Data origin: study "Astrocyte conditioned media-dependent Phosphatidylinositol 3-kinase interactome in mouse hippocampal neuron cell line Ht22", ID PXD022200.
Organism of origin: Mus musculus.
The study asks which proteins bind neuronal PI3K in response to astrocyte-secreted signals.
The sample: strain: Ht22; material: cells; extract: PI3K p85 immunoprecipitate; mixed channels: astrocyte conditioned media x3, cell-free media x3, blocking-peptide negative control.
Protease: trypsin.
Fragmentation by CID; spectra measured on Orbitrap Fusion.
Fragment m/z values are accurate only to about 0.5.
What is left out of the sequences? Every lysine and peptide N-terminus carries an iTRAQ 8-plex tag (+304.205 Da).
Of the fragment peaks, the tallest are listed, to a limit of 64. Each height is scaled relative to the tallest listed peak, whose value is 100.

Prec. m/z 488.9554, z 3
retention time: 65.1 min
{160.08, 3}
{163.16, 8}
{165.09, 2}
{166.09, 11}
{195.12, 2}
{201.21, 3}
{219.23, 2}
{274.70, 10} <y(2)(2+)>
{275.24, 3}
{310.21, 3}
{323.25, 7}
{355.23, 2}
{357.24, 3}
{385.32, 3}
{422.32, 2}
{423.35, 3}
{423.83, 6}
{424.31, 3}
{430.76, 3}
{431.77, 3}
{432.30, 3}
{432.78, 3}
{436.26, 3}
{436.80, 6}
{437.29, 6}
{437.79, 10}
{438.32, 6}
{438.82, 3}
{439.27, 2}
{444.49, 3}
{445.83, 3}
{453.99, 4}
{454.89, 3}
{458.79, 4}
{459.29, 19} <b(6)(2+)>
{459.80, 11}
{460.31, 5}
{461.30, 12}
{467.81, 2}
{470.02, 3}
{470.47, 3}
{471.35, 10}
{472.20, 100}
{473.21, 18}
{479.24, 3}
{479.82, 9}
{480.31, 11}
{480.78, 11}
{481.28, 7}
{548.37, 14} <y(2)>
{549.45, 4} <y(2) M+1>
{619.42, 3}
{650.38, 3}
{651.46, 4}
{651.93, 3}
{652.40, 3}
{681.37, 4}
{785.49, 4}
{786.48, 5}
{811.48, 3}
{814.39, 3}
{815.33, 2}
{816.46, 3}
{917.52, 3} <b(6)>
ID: LNDAQAPK (prob. 75%) or another sequence or form (prob. 25%)